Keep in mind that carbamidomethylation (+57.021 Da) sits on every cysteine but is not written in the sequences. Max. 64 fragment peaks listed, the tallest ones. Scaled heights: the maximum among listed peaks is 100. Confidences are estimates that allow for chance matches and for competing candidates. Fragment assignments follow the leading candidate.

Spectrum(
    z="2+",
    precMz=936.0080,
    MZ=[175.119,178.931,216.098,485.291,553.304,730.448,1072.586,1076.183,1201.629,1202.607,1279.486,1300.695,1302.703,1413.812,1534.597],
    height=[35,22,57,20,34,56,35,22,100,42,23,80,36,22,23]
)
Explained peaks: 175.119 y1, 730.448 y6, 1072.586 y9, 1201.629 y10, 1300.695 y11, 1413.812 y12, 553.304 b5-H2O, 216.098 int. SQ
First choice: ELSQLVEENVLESLIR (0.90)
PTMs: none; Formula: C81H139N21O29; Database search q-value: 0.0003; Source protein: Uncharacterized protein (Tb10.70.5980, Q38C56)

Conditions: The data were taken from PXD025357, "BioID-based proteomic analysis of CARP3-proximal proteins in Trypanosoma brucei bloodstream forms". Species: Trypanosoma brucei. Sample conditions: material: cells; time: bloodstream form. Enzymatic digestion was performed using trypsin. Data were collected on Q Exactive. The software merged each recognised isotope cluster into one peak at charge 1.